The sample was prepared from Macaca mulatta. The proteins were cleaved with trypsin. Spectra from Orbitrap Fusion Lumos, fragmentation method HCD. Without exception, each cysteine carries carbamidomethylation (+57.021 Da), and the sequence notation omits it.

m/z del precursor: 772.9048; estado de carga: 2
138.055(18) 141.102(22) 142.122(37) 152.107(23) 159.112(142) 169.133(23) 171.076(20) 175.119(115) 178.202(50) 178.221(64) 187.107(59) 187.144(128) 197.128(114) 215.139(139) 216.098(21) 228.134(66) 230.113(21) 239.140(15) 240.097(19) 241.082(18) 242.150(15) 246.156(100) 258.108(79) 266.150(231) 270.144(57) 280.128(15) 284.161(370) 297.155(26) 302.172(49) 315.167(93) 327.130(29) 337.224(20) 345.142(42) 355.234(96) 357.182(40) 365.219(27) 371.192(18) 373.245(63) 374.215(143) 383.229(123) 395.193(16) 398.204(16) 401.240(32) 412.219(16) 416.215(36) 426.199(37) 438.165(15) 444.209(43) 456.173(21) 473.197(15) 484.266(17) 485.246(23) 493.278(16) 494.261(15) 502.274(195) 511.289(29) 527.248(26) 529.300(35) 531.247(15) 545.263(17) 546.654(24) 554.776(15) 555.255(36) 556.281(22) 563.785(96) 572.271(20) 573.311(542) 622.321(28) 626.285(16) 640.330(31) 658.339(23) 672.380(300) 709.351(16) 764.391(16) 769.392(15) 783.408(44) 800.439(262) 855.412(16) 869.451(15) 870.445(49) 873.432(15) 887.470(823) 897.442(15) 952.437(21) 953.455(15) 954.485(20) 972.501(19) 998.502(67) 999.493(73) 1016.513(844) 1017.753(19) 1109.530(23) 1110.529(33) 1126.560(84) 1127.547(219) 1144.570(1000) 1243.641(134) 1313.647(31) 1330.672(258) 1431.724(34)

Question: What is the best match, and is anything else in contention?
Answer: LTSVQESQVAQQAR (high, 99%)

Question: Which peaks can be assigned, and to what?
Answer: 1144.570 = y10, 1016.513 = y9, 887.470 = y8, 573.311 = y5, 284.161 = b3-H2O, 672.380 = y6, 800.439 = y7, 1330.672 = y12, 1127.547 = y10-NH3, 502.274 = y4, 374.215 = y3, 159.112 = int(SV-CO), 215.139 = b2, 1243.641 = y11, 187.144 = a2, 383.229 = b4-H2O, 175.119 = y1, 197.128 = b2-H2O, 246.156 = y2, 563.785 = y10-H2O²⁺, 315.167 = int(SVQ), 1126.560 = y10-H2O, 258.108 = int(QE), 999.493 = y9-NH3, 998.502 = y9-H2O, 228.134 = int(VQ), 373.245 = a4, 187.107 = int(SV), 302.172 = b3, 870.445 = y8-NH3, 783.408 = y7-NH3, 444.209 = int(SVQE), 345.142 = int(QES), 416.215 = int(TSVQ), 529.300 = b5, 1431.724 = y13, 401.240 = b4, 1313.647 = y12-NH3, 640.330 = b6-H2O, 327.130 = int(QES-H2O), 511.289 = b5-H2O, 622.321 = y11²⁺, 297.155 = int(SVQ-H2O), 658.339 = b6, 485.246 = y4-NH3, 556.281 = y5-NH3, 216.098 = int(SQ), 230.113 = int(QE-CO), 954.485 = b9-H2O, 972.501 = b9, 240.097 = int(QE-H2O), 484.266 = y4-H2O, 764.391 = p-NH3²⁺, 473.197 = int(QESQ), 869.451 = y8-H2O, 873.432 = b8

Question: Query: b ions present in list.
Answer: b2, b3, b4, b5, b6, b8 and b9.